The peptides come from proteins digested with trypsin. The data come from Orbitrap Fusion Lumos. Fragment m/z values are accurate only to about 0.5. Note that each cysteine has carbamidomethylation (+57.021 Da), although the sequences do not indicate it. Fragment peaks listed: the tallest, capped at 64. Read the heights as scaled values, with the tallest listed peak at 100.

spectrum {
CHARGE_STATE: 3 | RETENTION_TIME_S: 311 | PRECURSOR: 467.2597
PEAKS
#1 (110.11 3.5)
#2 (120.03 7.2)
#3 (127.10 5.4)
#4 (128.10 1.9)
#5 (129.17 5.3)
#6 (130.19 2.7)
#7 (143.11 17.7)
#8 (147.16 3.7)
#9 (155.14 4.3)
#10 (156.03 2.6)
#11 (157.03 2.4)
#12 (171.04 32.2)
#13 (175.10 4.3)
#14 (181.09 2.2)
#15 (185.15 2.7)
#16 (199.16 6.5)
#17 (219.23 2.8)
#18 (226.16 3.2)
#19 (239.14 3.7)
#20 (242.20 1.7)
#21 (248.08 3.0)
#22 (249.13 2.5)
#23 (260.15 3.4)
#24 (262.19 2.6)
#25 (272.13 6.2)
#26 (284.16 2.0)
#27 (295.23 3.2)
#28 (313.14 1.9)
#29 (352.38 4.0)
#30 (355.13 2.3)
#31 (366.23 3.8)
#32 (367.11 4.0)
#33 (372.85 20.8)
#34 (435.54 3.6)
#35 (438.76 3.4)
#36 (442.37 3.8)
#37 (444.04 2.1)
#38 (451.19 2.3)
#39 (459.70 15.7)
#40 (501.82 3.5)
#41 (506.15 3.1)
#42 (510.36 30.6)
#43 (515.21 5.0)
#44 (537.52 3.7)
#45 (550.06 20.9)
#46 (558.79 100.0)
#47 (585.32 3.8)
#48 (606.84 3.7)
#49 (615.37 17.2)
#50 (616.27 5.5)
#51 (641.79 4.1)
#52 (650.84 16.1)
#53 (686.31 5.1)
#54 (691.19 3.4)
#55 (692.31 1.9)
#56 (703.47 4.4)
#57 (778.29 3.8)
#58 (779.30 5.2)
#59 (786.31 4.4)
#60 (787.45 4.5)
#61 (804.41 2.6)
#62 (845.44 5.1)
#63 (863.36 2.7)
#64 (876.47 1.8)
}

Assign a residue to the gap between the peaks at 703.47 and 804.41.
Delta = 100.94; match: threonine (T) (residue mass 101.05).

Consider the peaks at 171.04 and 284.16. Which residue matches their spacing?
The separation is 113.12, consistent with leucine or isoleucine (L/I) at residue mass 113.08.

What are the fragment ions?
143.11: a2+ | 171.04: b2+ | 175.10: y1+ | 272.13: y2+ | 284.16: b3+ | 372.85: y10+++ | 459.70: y8++ | 510.36: y9++ | 515.21: y4+ | 550.06: y10-H2O++ or y10-NH3++ | 558.79: y10++ | 585.32: y5-NH3+ | 615.37: y11++ | 650.84: y12++ | 703.47: y6+ | 804.41: y7+

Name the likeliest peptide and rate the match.
* VALPTNTTSSRPR	very strong, 99%

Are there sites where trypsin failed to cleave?
No site was missed.

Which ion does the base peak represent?
m/z 558.79 corresponds to y10++, i.e. the last 10 residues (PTNTTSSRPR), charge 2+.